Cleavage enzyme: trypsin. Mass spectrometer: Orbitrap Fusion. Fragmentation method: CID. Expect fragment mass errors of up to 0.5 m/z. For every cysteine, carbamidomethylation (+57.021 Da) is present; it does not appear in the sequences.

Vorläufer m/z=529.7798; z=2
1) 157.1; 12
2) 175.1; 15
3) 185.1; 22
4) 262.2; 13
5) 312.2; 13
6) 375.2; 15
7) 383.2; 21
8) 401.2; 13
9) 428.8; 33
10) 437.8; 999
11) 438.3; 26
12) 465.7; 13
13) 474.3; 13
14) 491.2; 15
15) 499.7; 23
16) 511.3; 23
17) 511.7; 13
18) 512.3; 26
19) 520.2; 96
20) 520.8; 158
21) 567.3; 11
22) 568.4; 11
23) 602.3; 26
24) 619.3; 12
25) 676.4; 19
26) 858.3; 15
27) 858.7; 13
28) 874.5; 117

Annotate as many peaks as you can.
* 175.1 = y1
* 185.1 = b2
* 383.2 = b4
* 428.8 = y9-18^2+
* 437.8 = y9^2+
* 520.8 = prec-18^2+
* 602.3 = y6-17
* 874.5 = y9

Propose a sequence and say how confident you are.
ALPTGQGTTGR [very strong, 99%]

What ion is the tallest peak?
The signal at m/z 437.8 corresponds to y9^2+, namely the last 9 residues (PTGQGTTGR), charge 2+.

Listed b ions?
b2 and b4.

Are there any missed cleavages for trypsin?
Zero.